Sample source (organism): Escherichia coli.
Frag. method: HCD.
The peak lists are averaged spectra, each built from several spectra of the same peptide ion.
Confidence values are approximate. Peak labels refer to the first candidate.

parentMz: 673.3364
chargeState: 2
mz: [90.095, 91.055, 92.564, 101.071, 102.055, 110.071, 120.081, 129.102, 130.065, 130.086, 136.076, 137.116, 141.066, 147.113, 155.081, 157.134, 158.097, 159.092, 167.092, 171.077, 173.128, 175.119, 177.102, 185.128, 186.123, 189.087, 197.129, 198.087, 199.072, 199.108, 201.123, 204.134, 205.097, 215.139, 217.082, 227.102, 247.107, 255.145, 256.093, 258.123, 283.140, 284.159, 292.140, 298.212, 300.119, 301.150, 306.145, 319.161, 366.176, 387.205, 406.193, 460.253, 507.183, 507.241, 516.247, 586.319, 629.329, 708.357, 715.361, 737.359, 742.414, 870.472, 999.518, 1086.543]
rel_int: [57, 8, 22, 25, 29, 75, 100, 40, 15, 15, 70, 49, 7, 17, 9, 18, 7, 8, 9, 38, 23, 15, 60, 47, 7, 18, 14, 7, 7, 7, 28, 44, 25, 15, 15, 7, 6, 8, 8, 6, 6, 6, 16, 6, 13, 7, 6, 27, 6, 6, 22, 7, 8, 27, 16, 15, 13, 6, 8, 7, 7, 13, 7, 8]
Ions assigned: 185.128 = y1 +R(+10), 387.205 = y3 +MA, 516.247 = y4 +E, 629.329 = y5 +I, 742.414 = y6 +I, 870.472 = y7 +Q, 999.518 = y8 +E, 1086.543 = y9 +S, 141.066 = b2-H2O, 101.071 = immonium Q, 102.055 = immonium E
Peptide: GTTSEQIIEMAR(+10)
Probability: 90%
Other contenders: none found
Mods: a heavy SILAC label on R12
Molecular formula: C48[13C]6H94N12[15N]4O21S
Matched intensity: 14%
Cleavages seen: 8 of 11
Protein match: Amidophosphoribosyltransferase (purF, P0AG16)
Location: 373-384
Protein's organism: Escherichia coli
Order not shown by the fragments: G1-T3, M10-A11